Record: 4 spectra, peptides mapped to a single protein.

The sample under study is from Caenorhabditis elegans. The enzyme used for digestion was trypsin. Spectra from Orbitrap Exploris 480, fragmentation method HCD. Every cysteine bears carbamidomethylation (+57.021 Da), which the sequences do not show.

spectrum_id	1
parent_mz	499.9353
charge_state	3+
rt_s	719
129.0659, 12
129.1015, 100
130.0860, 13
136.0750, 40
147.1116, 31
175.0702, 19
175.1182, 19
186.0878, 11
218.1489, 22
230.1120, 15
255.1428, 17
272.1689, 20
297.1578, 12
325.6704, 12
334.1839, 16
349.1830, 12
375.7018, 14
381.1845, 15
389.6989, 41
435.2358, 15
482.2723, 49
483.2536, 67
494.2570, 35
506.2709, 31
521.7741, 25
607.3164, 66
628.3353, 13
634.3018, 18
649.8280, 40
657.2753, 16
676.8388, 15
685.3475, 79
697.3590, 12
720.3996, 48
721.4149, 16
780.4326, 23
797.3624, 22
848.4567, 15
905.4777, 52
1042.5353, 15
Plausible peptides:
1. KAGAQHGQITAYPR [99%]
Fragment matches: 129.0659: int(AG) | 136.0750: imm. Y | 175.1182: y1 | 186.0878: int(GQ) | 255.1428: y2-NH3 | 272.1689: y2 | 297.1578: b6++ | 325.6704: b7++ | 381.1845: b8-NH3++ | 389.6989: b8++ | 435.2358: y3 | 494.2570: precursor-NH3+++ | 506.2709: y4 | 521.7741: y9++ | 607.3164: y5 | 649.8280: y12++ | 676.8388: y13-NH3++ | 685.3475: y13++ | 720.3996: y6 | 848.4567: y7 | 905.4777: y8 | 1042.5353: y9

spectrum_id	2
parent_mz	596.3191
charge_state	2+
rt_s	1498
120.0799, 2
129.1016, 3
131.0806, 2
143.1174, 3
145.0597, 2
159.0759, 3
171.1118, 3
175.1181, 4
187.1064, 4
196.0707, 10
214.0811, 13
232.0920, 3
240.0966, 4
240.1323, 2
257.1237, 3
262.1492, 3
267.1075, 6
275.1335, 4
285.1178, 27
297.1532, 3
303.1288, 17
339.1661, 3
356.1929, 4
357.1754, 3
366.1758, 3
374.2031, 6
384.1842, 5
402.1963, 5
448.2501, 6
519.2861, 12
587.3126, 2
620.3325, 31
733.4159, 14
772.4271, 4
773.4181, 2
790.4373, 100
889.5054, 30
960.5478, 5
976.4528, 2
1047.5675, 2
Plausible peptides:
1. GSSAVGLTASVSR [99%]
Fragment matches: 131.0806: int(SA-CO) | 143.1174: int(AV-CO) | 145.0597: b2 | 159.0759: int(SA) | 171.1118: int(AV) | 175.1181: y1 | 187.1064: int(SV) | 214.0811: b3-H2O | 232.0920: b3 | 262.1492: y2 | 275.1335: a4 | 285.1178: b4-H2O | 303.1288: b4 | 374.2031: a5 | 384.1842: b5-H2O | 402.1963: b5 | 448.2501: y4 | 519.2861: y5 | 587.3126: precursor-H2O++ | 620.3325: y6 | 733.4159: y7 | 772.4271: y8-H2O | 773.4181: y8-NH3 | 790.4373: y8 | 889.5054: y9 | 960.5478: y10 | 1047.5675: y11

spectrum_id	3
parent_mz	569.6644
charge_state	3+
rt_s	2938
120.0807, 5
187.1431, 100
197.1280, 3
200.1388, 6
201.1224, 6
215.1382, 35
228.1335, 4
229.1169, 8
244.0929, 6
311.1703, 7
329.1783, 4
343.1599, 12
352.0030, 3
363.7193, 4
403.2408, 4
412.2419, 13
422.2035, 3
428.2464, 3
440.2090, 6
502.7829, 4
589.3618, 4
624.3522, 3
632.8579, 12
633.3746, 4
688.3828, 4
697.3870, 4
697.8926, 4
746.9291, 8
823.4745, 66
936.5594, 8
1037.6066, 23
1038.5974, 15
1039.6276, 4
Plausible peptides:
1. TIVENITLPHTLLSR [99%]
Fragment matches: 187.1431: a2 | 197.1280: b2-H2O | 200.1388: int(NI-CO) | 201.1224: int(LS) | 215.1382: b2 | 228.1335: int(NI) | 229.1169: int(VE) | 244.0929: int(EN) | 311.1703: int(NIT-H2O) | 329.1783: int(NIT) | 343.1599: int(VEN) | 363.7193: y6++ | 403.2408: y7-H2O++ | 412.2419: y7++ | 589.3618: y5 | 624.3522: y11-NH3++ | 688.3828: y12-H2O++ | 697.3870: y12++ | 697.8926: y12++ 13C | 746.9291: y13++ | 823.4745: y7 | 936.5594: y8 | 1037.6066: y9

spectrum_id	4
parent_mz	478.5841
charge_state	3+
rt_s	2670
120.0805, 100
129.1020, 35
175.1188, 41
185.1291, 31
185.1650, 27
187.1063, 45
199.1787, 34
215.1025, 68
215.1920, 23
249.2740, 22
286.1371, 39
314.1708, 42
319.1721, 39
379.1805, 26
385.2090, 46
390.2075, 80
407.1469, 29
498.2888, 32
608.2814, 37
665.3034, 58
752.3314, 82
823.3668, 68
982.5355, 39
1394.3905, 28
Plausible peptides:
1. VDVAILASGMSASGR [99%]
Fragment matches: 175.1188: y1 | 185.1291: int(AI) | 187.1063: a2 | 215.1025: b2 | 286.1371: int(DVA) | 314.1708: b3 | 319.1721: y3 | 385.2090: b4 | 390.2075: y4 | 498.2888: b5 | 608.2814: y6 | 665.3034: y7 | 752.3314: y8 | 823.3668: y9

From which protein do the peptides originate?
DNA replication licensing factor mcm-4 (mcm-4, Q95XQ8).

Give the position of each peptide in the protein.
GSSAVGLTASVSR (496-508), TIVENITLPHTLLSR (588-602), KAGAQHGQITAYPR (679-692), VDVAILASGMSASGR (741-755).

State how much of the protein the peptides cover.
Out of 823 residues, 57; that is 7%.